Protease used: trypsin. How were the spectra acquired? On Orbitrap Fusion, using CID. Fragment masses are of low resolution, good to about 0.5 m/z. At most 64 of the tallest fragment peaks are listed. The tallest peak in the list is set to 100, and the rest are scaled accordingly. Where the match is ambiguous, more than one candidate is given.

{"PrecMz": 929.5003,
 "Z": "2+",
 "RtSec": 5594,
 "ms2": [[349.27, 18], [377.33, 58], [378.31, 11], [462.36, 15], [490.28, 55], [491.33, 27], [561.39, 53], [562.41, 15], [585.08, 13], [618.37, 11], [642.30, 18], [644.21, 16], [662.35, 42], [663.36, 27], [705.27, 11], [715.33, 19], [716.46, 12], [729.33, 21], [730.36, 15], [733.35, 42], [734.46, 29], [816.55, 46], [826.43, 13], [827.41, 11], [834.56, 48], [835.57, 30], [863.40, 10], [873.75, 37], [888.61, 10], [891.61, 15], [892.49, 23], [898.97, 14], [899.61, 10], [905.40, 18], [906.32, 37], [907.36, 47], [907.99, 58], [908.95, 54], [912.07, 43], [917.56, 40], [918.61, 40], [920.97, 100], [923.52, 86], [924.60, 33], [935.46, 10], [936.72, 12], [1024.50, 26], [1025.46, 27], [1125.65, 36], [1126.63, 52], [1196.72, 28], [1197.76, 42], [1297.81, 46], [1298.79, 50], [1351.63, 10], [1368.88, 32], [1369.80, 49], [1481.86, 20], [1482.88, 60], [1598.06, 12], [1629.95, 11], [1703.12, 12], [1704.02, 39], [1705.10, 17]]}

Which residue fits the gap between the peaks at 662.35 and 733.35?
The observed gap, 71.00, agrees with the residue mass of alanine (A), 71.04.

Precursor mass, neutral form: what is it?
It comes to 1856.986 Da, via (m/z − 1.00728) × 2.

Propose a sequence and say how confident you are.
(+229.16)-FLATATTPPSGPPESR
P(correct): 0.99

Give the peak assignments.
923.52 y9, 377.33 b1, 490.28 b2, 561.39 b3, 834.56 b6, 1297.81 y13, 816.55 b6-18, 733.35 b5, 662.35 b4, 917.56 b7-18, 1125.65 y11, 924.60 y9+i, 1368.88 y14, 835.57 b6+i, 1196.72 y12, 1024.50 y10, 729.33 y7, 1481.86 y15, 642.30 y6, 349.27 a1, 905.40 y9-18, 462.36 a2, 562.41 b3+i, 826.43 y8, 378.31 b1+i, 1351.63 y14-17, 935.46 b7

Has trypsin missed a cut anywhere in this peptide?
None.